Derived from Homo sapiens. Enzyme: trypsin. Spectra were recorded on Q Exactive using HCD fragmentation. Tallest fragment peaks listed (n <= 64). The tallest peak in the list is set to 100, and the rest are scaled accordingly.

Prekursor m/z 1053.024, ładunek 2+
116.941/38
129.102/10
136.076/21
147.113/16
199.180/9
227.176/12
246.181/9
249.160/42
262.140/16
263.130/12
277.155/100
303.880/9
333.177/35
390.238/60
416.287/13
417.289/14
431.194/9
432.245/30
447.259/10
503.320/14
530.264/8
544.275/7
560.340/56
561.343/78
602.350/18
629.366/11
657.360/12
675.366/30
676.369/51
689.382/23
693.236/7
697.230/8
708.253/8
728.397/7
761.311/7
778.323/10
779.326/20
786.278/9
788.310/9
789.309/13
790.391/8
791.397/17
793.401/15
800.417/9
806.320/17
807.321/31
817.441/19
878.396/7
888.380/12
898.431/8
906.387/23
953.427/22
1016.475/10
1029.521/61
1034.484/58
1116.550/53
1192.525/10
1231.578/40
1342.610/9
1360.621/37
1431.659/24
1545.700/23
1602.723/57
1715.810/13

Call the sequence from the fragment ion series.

The precursor at m/z 1053.024, charge 2+, has a neutral mass of 2104.033 Da.

The y series is read from the C-terminus and starts from water plus a proton (19.018):
y1 147.113: +128.095 = K
y2 262.140: +115.027 = D
y3 333.177: +71.037 = A
y4 432.245: +99.068 = V
y6 602.350: +170.105 = possibly A + V, or G + L/I (order not shown)
y7 689.382: +87.032 = S
y8 817.441: +128.059 = Q
y10 1029.521: +212.080 = possibly D + P (order not shown)
y11 1116.550: +87.029 = S
y12 1231.578: +115.028 = D
y13 1360.621: +129.043 = E
y14 1431.659: +71.038 = A
y15 1545.700: +114.041 = N
y16 1602.723: +57.023 = G
y17 1715.810: +113.087 = L/I
Step from the final y ion to the whole peptide (MH+): 389.23 = residues not identified by this step

Series: b; read from: N-terminus; start: a proton (1.007):
b2 277.155: +276.148 = possibly L/I + Y (order not shown)
b3 390.238: +113.083 = L/I
b4 503.320: +113.082 = L/I
b5 560.340: +57.020 = G

Together the steps give [276.148 Da]LLGNAEDS[212.080 Da]QS[170.105 Da]VADK, with each open stretch written as its mass. L is written for L/I.

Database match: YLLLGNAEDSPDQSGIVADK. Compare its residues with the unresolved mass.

Gap 276.148 -> YL (276.147)
Gap 212.080 -> PD (212.080)
Gap 170.105 -> GI (170.106)
Whole peptide: calculated 2104.032 Da, measured 2104.033.

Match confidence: secure, 99%
Peaks accounted for: 147.113 y1 | 262.140 y2 | 333.177 y3 | 432.245 y4 | 602.350 y6 | 689.382 y7 | 817.441 y8 | 1029.521 y10 | 1116.550 y11 | 1231.578 y12 | 1360.621 y13 | 1431.659 y14 | 1545.700 y15 | 1602.723 y16 | 1715.810 y17 | 277.155 b2 | 390.238 b3 | 503.320 b4 | 560.340 b5 | 129.102 y1-H2O | 800.417 y8-NH3 | 1342.610 y13-H2O | 657.360 b6-NH3 | 728.397 b7-NH3 | 249.160 a2 | 199.180 internal LL-CO | 227.176 internal LL | 136.076 Y immonium